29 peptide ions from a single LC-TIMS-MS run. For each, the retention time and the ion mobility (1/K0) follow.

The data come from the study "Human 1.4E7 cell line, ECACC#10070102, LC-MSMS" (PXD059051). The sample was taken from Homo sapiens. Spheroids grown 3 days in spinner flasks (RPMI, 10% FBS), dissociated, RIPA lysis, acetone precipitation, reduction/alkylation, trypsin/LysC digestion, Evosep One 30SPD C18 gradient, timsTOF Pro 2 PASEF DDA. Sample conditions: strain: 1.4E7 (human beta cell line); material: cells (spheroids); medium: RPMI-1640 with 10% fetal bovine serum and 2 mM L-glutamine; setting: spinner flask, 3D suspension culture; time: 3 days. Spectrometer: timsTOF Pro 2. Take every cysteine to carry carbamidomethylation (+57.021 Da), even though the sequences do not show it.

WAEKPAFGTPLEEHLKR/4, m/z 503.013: 20.7 min, 1/K0 0.847
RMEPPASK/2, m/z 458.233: 5.1 min, 1/K0 0.787
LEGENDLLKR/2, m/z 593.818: 14.4 min, 1/K0 0.920
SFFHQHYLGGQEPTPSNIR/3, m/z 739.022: 20.2 min, 1/K0 0.909
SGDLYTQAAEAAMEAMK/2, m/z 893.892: 39.4 min, 1/K0 1.076
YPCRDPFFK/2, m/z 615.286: 18.9 min, 1/K0 0.911
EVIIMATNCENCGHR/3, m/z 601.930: 16.2 min, 1/K0 0.836
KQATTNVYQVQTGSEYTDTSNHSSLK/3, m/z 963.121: 14.2 min, 1/K0 1.128
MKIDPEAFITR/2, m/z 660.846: 30.7 min, 1/K0 0.966
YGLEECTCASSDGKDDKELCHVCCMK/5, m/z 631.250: 16.1 min, 1/K0 0.890
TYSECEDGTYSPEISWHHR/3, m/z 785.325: 18.3 min, 1/K0 0.919
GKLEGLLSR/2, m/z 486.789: 17.2 min, 1/K0 0.826
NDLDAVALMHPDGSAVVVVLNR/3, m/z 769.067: 36.7 min, 1/K0 1.041
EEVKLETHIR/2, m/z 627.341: 11.0 min, 1/K0 0.945
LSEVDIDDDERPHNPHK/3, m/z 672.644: 10.6 min, 1/K0 0.872
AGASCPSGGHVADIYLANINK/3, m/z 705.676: 25.4 min, 1/K0 0.943
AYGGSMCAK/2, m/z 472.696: 7.0 min, 1/K0 0.786
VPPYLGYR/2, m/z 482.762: 20.6 min, 1/K0 0.799
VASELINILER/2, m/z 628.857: 36.2 min, 1/K0 0.916
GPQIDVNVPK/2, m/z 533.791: 19.2 min, 1/K0 0.847
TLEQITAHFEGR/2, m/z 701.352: 25.5 min, 1/K0 1.000
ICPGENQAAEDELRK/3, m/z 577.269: 11.8 min, 1/K0 0.847
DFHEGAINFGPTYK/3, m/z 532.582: 26.4 min, 1/K0 0.769
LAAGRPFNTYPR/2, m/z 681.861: 15.2 min, 1/K0 1.004
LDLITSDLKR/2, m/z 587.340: 23.0 min, 1/K0 0.936
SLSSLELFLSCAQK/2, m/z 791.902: 39.5 min, 1/K0 1.099
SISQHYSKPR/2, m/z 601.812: 5.1 min, 1/K0 0.924
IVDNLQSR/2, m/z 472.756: 10.0 min, 1/K0 0.793
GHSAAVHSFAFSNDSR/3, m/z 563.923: 12.5 min, 1/K0 0.812